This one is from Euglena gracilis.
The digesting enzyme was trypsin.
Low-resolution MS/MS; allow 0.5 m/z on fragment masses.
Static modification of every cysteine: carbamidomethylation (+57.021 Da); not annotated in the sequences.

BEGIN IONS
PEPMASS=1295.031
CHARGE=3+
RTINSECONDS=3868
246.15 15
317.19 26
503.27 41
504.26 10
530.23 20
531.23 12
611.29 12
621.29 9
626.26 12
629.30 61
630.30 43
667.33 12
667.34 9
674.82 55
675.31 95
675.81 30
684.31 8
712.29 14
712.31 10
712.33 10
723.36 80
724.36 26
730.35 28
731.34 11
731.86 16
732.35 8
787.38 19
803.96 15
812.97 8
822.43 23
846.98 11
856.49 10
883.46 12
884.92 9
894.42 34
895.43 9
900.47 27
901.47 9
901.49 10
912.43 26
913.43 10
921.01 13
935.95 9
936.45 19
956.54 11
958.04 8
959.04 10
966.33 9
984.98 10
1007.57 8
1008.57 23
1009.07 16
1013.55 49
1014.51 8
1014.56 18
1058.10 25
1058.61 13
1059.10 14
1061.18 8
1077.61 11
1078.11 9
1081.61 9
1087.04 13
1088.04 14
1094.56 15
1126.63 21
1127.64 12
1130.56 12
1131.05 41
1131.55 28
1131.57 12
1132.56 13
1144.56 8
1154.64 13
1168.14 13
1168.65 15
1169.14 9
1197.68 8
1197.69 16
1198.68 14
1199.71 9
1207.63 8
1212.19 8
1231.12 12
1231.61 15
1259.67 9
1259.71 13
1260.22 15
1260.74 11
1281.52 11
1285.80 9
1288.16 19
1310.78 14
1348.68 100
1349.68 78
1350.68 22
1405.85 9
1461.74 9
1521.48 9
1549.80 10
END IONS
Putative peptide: ELTWVTGIILAILTVSFGVTGYSLPWDQVGYWAVK
Confidence in the match: confident
Chemical formula: C188H280N40O49
Theoretical neutral mass: 3882.0648 Da
Explained intensity: 52%
Cleavages seen: 21 of 34
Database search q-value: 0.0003
Labelled peaks: y2 246.15; y3 317.19; y4 503.27; y4 isotope 504.26; b4 530.23; b5-H2O 611.29; y10²⁺ 626.26; b5 629.30; y11²⁺ 675.31; b6-H2O 712.29; y6 723.36; y6 isotope 724.36; b6 730.35; b6 isotope 731.34; b7 787.38; y7 822.43; y15²⁺ 884.92; b8 900.47; b8 isotope 901.47; b18²⁺ 958.04; y17²⁺ 984.98; b19²⁺ 1007.57; b9 or y18²⁺ 1013.55; b20²⁺ 1058.10; b10 1126.63; b10 isotope 1127.64; y20²⁺ 1131.05; b22²⁺ 1168.65; b11 1197.69; b11 isotope 1198.68; b12 1310.78; y11 1348.68; y11 isotope 1349.68; b13-H2O 1405.85; y12 1461.74